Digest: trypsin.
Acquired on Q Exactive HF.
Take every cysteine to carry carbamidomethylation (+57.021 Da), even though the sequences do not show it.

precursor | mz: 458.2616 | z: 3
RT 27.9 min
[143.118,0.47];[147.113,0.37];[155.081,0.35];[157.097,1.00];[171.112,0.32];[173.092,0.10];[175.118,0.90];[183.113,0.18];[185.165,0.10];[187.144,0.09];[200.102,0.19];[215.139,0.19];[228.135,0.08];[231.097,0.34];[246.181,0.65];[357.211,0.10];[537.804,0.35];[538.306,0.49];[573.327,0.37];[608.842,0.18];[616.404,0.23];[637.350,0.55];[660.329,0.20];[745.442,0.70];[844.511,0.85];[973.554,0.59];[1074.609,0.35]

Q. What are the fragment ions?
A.
y1	147.11
y2	246.18
y5	616.40
y6	745.44
y7	844.51
y8	973.55
y9	1074.61
y9^2	537.80
y10^2	573.33
y11^2	608.84
y12^2	637.35
b2	157.10
b3	228.14
y3-H2O	357.21
AT-H2O internal	155.08
AT internal	173.09
GAA internal	200.10
TE internal	231.10

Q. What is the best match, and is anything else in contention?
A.
* VGAATEVELKEVK | 0.99

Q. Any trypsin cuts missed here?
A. 1 skipped, after K10.